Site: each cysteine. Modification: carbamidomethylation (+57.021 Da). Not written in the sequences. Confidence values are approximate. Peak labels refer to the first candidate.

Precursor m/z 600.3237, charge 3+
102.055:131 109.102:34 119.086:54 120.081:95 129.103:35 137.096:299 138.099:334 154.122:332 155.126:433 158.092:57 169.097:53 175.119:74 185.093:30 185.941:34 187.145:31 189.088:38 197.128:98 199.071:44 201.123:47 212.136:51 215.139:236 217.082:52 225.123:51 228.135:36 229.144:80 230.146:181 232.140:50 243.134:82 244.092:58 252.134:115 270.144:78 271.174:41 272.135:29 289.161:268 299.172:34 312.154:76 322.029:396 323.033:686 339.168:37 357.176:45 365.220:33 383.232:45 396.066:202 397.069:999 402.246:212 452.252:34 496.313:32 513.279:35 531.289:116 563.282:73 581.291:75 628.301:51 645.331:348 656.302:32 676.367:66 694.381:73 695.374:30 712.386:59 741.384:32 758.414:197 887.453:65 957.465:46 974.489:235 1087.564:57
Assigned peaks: 175.12 = y1 +R, 232.14 = y2 +G, 289.16 = y3 +G, 402.25 = y4 +I, 531.29 = y5 +E, 645.33 = y6 +N, 758.41 = y7 +L, 887.45 = y8 +E, 974.49 = y9 +S, 1087.56 = y10 +L, 243.13 = b2 +EL, 712.39 = b7, 158.09 = y1-NH3, 272.14 = y3-NH3, 513.28 = y5-H2O, 628.30 = y6-NH3, 741.38 = y7-NH3, 957.47 = y9-NH3, 225.12 = b2-H2O, 312.15 = b3-H2O, 581.29 = b6-H2O, 694.38 = b7-H2O, 102.06 = a1, 215.14 = a2, 228.14 = int. IGG, 252.13 = int. PAT-H2O, 270.14 = int. PAT, 339.17 = int. ELN-H2O, 357.18 = int. ELN, 383.23 = int. PATL, 496.31 = int. PATLL
Rank 1: ELSPATLLSELNEIGGR
Estimated confidence: 99%
Mods: none
Chemical formula: C77H131N21O28
Theoretical neutral mass: 1797.9472 Da
Precursor mass error: +1.1 ppm
Matched intensity: 38%
Bonds covered: 11 of 16
Neutral mass: 1797.949 Da

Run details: In terms of species, the sample is from Nicotiana benthamiana. The study searches for proteins that interact with lipid droplet biogenesis factors in plants. GFP-tagged Arabidopsis LDIP and SEIPIN1 (with or without co-expressed LEC2) or free GFP were transiently expressed in Nicotiana benthamiana leaves and captured on GFP-Trap beads, and co-purified proteins were identified by mass spectrometry. Sample details: material: leaf GFP affinity capture eluate; extract: GFP-Trap pull-down, in-gel trypsin digest. For digestion, trypsin was used. The mass spectrometer used for acquisition was Q Exactive.